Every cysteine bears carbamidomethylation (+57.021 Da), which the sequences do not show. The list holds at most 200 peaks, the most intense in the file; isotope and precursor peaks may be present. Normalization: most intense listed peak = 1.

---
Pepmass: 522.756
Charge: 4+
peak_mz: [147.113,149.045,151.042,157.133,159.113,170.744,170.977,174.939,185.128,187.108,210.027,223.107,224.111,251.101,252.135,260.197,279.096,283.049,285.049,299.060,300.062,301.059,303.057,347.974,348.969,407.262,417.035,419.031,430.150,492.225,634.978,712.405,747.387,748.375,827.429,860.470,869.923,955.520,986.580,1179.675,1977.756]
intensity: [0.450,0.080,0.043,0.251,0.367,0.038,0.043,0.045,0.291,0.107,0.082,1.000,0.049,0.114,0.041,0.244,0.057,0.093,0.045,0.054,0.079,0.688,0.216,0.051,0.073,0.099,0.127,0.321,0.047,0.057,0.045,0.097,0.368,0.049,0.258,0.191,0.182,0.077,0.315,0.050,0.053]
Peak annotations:
* 147.11 = y1
* 260.20 = y2
* 407.26 = y3
* 712.41 = y6
* 827.43 = y7
* 955.52 = y8
* 869.92 = y15++
* 187.11 = b2
* 159.11 = a2
Peptide call: VSYDGRPENDKDYAAFLK
Match confidence: high
Runners-up: -
Calculated mass: 2086.9960 Da
Explained intensity: 27%
Bonds covered: 8 of 17
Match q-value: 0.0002
Neutral mass: 2086.995 Da

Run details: Material from Nitrososphaera viennensis EN76 was analysed. The sample: strain: EN76; material: cells; treatment: copper limitation (TETA chelator); time: 13 days; extract: TRIzol protein extract. Cleaved with trypsin. Instrument used: Q Exactive Plus. Note that fragments of known charge are reported as if singly charged.